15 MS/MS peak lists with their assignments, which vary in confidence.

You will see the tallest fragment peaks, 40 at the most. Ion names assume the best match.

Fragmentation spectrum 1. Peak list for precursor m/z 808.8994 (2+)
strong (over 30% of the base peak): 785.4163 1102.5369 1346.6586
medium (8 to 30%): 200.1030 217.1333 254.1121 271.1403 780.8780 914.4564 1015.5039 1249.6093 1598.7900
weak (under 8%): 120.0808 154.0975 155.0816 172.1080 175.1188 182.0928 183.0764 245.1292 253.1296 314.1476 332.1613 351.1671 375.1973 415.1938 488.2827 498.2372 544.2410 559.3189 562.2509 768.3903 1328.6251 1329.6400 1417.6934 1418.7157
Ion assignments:
- y1, 175.1188
- y3, 375.1973
- y4, 488.2827
- y5, 559.3189
- y7, 785.4163
- y8, 914.4564
- y9, 1015.5039
- y10, 1102.5369
- y11, 1249.6093
- y12, 1346.6586
- y13, 1417.6934
- b2, 200.1030
- b3, 271.1403
- y7-NH3, 768.3903
- y12-NH3, 1329.6400
- b2-H2O, 182.0928
- b2-NH3, 183.0764
- b3-H2O, 253.1296
- b3-NH3, 254.1121
- b4-NH3, 351.1671
- b5-NH3, 498.2372
- a2, 172.1080
- int. PF-CO, 217.1333
- int. PF, 245.1292
- int. PFS-H2O, 314.1476
- int. PFS, 332.1613
- int. PFSTE, 562.2509
- imm. F, 120.0808
Assignment: QAAPFSTEPEAIAER (confident)

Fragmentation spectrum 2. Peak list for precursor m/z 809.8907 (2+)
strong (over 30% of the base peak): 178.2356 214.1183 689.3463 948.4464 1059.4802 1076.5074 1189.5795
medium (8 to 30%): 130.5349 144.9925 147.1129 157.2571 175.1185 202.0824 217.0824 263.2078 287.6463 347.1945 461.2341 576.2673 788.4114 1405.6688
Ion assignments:
- y1, 147.1129
- y3, 347.1945
- y4, 461.2341
- y5, 576.2673
- y6, 689.3463
- y7, 788.4114
- y8, 948.4464
- y9, 1076.5074
- y10, 1189.5795
- y12, 1405.6688
- b2, 214.1183
- y9-NH3, 1059.4802
- int. NS, 202.0824
- int. SE, 217.0824
Assignment: VNSELQC[Carbamidomethyl]VLDNAEK (confident)

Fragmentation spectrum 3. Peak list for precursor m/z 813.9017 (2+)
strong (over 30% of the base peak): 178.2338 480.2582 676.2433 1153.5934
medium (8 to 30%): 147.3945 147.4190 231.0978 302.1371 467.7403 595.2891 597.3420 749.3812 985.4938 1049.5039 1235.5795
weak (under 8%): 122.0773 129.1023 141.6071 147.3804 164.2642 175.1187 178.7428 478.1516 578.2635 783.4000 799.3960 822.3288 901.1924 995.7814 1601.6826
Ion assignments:
- y6, 597.3420
- y8, 783.4000
- y10, 985.4938
- y12, 1153.5934
- b2, 231.0978
- b3, 302.1371
- y1-H2O, 129.1023
Assignment: TEAATPATTADGPAQPK (fairly confident)

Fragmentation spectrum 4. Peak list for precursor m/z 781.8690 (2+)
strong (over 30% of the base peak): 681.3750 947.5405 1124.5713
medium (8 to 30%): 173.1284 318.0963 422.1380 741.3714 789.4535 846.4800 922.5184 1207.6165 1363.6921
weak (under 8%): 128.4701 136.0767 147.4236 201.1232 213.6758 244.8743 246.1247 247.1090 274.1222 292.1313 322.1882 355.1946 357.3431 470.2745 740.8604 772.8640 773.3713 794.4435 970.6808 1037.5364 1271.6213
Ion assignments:
- y2, 322.1882
- y5, 681.3750
- y6, 794.4435
- y7, 922.5184
- y8, 1037.5364
- y9, 1124.5713
- y10, 1271.6213
- b2, 292.1313
- y10-CH4SO, 1207.6165
- b2-H2O, 274.1222
- b3-NH3, 422.1380
- parent-H2O^2, 772.8640
- imm. Y, 136.0767
- parent-H2O^2+i, 773.3713
Assignment: QYM[Oxidation]SDQIPYVFR (confident)

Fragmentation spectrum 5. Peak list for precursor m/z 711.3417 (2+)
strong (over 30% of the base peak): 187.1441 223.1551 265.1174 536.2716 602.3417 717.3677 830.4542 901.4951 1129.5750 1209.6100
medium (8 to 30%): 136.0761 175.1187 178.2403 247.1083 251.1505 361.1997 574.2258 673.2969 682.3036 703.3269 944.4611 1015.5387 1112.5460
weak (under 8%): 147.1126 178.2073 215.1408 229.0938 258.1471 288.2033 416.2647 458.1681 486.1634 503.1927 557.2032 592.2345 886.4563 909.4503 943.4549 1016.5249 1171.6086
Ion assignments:
- y1, 175.1187
- y2, 288.2033
- y3, 416.2647
- y4, 602.3417
- y5, 717.3677
- y6, 830.4542
- y7, 901.4951
- y8, 1015.5387
- y9, 1129.5750
- b5, 592.2345
- y9-NH3, 1112.5460
- b4-H2O, 503.1927
- b5-H2O, 574.2258
- a2, 265.1174
- int. NN, 229.0938
- imm. Y, 136.0761
Assignment: EYNNAIDWQIR (confident)

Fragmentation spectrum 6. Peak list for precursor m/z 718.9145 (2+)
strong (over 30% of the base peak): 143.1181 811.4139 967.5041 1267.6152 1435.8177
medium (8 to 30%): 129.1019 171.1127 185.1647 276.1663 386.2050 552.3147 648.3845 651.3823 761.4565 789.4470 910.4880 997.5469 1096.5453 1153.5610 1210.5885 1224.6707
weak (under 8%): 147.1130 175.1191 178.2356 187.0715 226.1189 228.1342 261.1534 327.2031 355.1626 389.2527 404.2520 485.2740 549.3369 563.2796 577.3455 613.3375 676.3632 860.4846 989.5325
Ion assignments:
- y1, 147.1130
- y2, 261.1534
- y5, 563.2796
- y6, 676.3632
- y7, 789.4470
- y8, 860.4846
- y9, 997.5469
- y12, 1224.6707
- b4, 327.2031
- b6, 577.3455
- b7, 648.3845
- y1-H2O, 129.1019
- a2, 185.1647
Assignment: VLGGIHAILSNTNK (confident)

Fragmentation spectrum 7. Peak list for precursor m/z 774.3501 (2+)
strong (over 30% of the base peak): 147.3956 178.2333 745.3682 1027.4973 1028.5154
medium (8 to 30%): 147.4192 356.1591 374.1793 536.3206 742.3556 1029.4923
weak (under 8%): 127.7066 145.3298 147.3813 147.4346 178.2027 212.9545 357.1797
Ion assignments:
- y7, 745.3682
- y11, 1027.4973
- b4-H2O, 356.1591
- parent-CH4SO^2, 742.3556
Assignment: NSTAM[Oxidation]PGGAPPSMASR (tentative)

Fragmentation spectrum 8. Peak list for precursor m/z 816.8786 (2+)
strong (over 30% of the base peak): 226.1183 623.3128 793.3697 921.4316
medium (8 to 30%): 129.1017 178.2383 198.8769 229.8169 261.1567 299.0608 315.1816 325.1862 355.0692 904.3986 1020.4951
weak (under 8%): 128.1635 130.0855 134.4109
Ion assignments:
- y2, 261.1567
- y8, 793.3697
- y9, 921.4316
- y10, 1020.4951
- y12^2, 623.3128
- y1-H2O, 129.1017
- y1-NH3, 130.0855
- y9-NH3, 904.3986
- int. PQ, 226.1183
- int. PQV, 325.1862
Assignment: [Gln->pyro-Glu]-QFEPQVQGSSDSVNK (fairly confident)

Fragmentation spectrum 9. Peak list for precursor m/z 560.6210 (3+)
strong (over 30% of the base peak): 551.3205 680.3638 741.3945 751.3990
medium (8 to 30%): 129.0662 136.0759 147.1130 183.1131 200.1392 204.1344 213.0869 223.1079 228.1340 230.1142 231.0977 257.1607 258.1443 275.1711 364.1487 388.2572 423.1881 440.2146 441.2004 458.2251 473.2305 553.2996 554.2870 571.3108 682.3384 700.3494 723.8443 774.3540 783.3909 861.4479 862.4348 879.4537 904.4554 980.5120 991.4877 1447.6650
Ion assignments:
- y1, 147.1130
- y2, 275.1711
- y3, 388.2572
- y4, 551.3205
- y5, 680.3638
- y6, 751.3990
- y7, 879.4537
- y8, 980.5120
- b2, 228.1340
- b4, 458.2251
- b5, 571.3108
- b6, 700.3494
- y2-H2O, 257.1607
- y2-NH3, 258.1443
- y7-H2O, 861.4479
- y7-NH3, 862.4348
- b4-H2O, 440.2146
- b4-NH3, 441.2004
- b5-H2O, 553.2996
- b5-NH3, 554.2870
- b6-H2O, 682.3384
- b7-H2O, 783.3909
- a2, 200.1392
- int. TE-H2O, 213.0869
- int. TQ, 230.1142
- int. TE, 231.0977
- int. AEY, 364.1487
- imm. Y, 136.0759
Assignment: QVTELETQAEYLQK (confident)

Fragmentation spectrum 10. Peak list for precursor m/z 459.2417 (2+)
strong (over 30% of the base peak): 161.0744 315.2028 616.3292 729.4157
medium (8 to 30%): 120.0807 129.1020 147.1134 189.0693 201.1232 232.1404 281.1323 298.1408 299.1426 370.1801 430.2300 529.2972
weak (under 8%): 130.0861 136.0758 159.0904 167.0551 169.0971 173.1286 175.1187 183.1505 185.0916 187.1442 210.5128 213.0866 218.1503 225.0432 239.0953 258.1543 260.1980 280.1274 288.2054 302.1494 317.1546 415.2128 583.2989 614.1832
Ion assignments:
- y1, 147.1134
- y2, 218.1503
- y3, 315.2028
- y4, 430.2300
- y5, 529.2972
- y6, 616.3292
- y7, 729.4157
- b2, 189.0693
- b3, 302.1494
- y1-H2O, 129.1020
- y1-NH3, 130.0861
- y2-NH3, 201.1232
- a2, 161.0744
- int. PA, 169.0971
- int. DP-CO, 185.0916
- int. DP, 213.0866
Assignment: GMLSVDPAK (confident)

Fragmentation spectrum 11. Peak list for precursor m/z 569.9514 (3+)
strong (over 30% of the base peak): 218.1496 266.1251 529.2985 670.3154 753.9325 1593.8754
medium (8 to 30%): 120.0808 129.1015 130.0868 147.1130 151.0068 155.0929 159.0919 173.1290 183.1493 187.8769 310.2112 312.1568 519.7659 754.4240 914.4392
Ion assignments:
- y1, 147.1130
- y2, 218.1496
- y5, 529.2985
- y9^2, 519.7659
- b2, 266.1251
- b5, 670.3154
- b7, 914.4392
- y1-H2O, 129.1015
- y1-NH3, 130.0868
- int. PVD, 312.1568
- imm. F, 120.0808
- imm. W, 159.0919
Assignment: HQFAWPFHQPVDAK (fairly confident)

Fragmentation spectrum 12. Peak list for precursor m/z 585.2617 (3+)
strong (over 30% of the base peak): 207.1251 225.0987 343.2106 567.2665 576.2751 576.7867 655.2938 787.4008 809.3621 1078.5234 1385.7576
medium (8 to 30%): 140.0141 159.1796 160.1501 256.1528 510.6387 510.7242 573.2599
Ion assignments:
- y3, 343.2106
- y7, 787.4008
- y10, 1078.5234
- y12^2, 655.2938
- b2, 225.0987
Assignment: HSGYC[Carbamidomethyl]AGPHSLEDAPR (fairly confident)

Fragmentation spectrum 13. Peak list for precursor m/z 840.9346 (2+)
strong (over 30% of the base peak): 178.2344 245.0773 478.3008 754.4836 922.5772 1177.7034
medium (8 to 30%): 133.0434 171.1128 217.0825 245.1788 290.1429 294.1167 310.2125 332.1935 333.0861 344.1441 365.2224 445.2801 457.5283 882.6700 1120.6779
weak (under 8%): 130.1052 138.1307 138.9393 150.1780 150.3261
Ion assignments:
- y3, 332.1935
- y4, 445.2801
- y7, 754.4836
- y9, 922.5772
- y11, 1120.6779
- y12, 1177.7034
- b2, 245.0773
- b3, 344.1441
- a2, 217.0825
- int. PVI, 310.2125
- int. PAPV, 365.2224
- int. PAPVI, 478.3008
- imm. C(cam), 133.0434
Assignment: DEVC[Carbamidomethyl]GPTPAPVIIANK (confident)

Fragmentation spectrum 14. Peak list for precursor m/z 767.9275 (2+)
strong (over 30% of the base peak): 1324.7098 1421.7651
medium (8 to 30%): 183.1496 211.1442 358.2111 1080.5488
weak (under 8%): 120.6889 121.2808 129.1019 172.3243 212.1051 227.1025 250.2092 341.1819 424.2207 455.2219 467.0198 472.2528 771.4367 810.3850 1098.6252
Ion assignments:
- y3, 358.2111
- y4, 472.2528
- y7, 771.4367
- y10, 1098.6252
- y12, 1324.7098
- y13, 1421.7651
- b2, 211.1442
- y1-H2O, 129.1019
- y3-NH3, 341.1819
- y4-NH3, 455.2219
- a2, 183.1496
- int. NP, 212.1051
- int. PE, 227.1025
Assignment: LPPEVEVTVVNPNK (fairly confident)

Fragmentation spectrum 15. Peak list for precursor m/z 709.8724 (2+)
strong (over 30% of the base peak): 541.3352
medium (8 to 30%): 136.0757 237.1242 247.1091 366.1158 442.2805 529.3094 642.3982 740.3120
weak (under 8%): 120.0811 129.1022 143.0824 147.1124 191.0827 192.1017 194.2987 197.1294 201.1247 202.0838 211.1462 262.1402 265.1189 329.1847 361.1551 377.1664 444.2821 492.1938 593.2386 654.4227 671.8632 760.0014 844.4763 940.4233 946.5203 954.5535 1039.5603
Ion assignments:
- y1, 147.1124
- y4, 444.2821
- y5, 541.3352
- y6, 654.4227
- y9, 954.5535
- b3, 366.1158
- y1-H2O, 129.1022
- a2, 191.0827
- int. M[Oxidation]VN, 361.1551
- int. MM[Oxidation]VN, 492.1938
Assignment: SMM[Oxidation]VNSVIPPLSK (leaning); SM[Oxidation]MVNSVIPPLSK (doubtful)
The site of the modification is ambiguous.

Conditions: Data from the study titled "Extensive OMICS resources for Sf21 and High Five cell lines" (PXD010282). The study's record names Spodoptera frugiperda and Trichoplusia ni. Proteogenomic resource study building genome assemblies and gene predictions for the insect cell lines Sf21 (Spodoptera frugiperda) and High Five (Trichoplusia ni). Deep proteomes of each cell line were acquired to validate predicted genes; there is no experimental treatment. Proteolysis was carried out with trypsin. Peaks come from MaxQuant's processed lists, in which most multiply charged fragments are given as 1+.